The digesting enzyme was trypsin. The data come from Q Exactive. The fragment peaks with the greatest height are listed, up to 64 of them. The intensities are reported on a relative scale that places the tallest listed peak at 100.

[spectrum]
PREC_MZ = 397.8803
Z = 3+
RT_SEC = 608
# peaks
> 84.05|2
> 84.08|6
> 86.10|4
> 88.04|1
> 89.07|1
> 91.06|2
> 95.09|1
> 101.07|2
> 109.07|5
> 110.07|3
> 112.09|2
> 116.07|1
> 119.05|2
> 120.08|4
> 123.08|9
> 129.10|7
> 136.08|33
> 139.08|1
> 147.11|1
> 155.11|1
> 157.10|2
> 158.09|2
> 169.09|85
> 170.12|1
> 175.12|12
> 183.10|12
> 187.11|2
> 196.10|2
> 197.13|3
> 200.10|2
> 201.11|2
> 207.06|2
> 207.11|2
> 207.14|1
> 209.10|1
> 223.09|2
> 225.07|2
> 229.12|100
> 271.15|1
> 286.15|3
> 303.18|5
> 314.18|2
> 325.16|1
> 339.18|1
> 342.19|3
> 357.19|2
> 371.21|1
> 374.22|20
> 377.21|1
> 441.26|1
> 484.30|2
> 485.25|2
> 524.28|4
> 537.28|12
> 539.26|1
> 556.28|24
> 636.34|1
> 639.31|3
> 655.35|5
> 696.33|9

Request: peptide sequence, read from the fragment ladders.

The neutral mass of the precursor (m/z 397.8803, 3+) is 1190.619 Da.

Reading the y ions from the C-terminus, with water plus a proton (19.018) as the start:
y1 175.12: +156.10 = R
y2 303.18: +128.06 = Q
y3 374.22: +71.04 = A
y4 537.28: +163.06 = Y
y5 636.34: +99.06 = V
Step from the last y ion to MH+: 555.29 = a gap (residues unknown)

b-ion ladder, read starting at the N-terminus, from a single proton (1.007):
b(n) 342.19: +341.18 = a gap (residues unknown)
b(n) 441.26: +99.07 = V
b(n) 556.28: +115.02 = D
b(n) 655.35: +99.07 = V

Sequence with mass gaps: [gap 341.18]VDVYAQR.

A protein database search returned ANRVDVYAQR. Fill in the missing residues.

- ANR: calculated 341.181, observed 341.18
Whole peptide: calculated 1190.616 Da, measured 1190.619.

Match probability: 99%
Annotation: 136.08 -> immonium Y | 556.28 -> b5 | 374.22 -> y3 | 175.12 -> y1 | 537.28 -> y4 | 303.18 -> y2 | 655.35 -> b6 | 342.19 -> b3 | 286.15 -> y2-NH3 | 158.09 -> a2 | 485.25 -> internal NRVD | 112.09 -> immonium R-NH3 | 84.05 -> immonium Q-NH3 | 101.07 -> immonium Q | 357.19 -> y3-NH3 | 539.26 -> b5-NH3 | 636.34 -> y5 | 88.04 -> immonium D | 441.26 -> b4 | 371.21 -> internal RVD | 325.16 -> b3-NH3